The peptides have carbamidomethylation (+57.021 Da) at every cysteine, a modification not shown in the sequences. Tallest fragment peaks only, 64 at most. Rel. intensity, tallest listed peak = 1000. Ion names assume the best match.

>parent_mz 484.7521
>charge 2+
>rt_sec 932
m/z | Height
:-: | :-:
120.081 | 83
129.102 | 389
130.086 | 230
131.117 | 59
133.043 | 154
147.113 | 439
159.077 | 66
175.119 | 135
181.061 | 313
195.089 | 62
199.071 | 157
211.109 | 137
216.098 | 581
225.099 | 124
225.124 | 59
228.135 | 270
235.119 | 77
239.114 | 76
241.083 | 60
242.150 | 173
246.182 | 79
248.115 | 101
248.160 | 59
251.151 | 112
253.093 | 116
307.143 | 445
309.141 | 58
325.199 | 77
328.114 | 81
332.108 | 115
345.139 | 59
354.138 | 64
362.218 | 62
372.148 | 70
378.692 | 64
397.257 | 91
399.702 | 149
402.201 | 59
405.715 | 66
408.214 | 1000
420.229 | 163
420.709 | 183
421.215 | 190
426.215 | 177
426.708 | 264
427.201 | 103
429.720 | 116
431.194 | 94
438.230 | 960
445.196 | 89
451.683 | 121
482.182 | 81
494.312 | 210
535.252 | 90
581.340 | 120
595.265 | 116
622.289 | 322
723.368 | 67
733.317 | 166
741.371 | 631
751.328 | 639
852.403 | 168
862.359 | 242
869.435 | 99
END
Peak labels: 147.113 is y(1), 397.257 is y(3), 494.312 is y(4), 581.340 is y(5), 741.371 is y(6), 869.435 is y(7), 228.135 is b(2), 129.102 is y(1)-H2O, 130.086 is y(1)-NH3, 723.368 is y(6)-H2O, 852.403 is y(7)-NH3, 426.215 is y(7)-H2O 2+, 426.708 is y(7)-NH3 2+, 211.109 is b(2)-NH3, 482.182 is CSPH internal, 133.043 is imm. C(cam)
Proposed peptide: VQCSPHLK (very high)
Formula: C41H69N13O12S; Monoisotopic mass: 967.4909 Da; Error: -1.3 ppm; Matched intensity: 29%; Protein match: FZ domain-containing protein (LOC127366462, A0A8C4H0P9); Position in protein: 188-195; Protein's organism: Dicentrarchus labrax; Precursor neutral mass: 967.490 Da; Order taken from the database: H6-L7
Probable second peptide in the scan: SQESDLCK (2+), giving 216.098 is b(2), 307.143 is y(2), 345.139 is b(3), 420.229 is y(3), 535.252 is y(4), 622.289 is y(5), 751.328 is y(6)

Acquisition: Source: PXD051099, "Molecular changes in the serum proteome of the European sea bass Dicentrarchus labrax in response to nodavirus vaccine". Taxonomy: Dicentrarchus labrax. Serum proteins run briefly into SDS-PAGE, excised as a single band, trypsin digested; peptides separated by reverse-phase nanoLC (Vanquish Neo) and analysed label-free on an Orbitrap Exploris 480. Sample conditions: material: blood serum. Proteins were subjected to digestion with trypsin. Acquisition instrument: Orbitrap Exploris 480.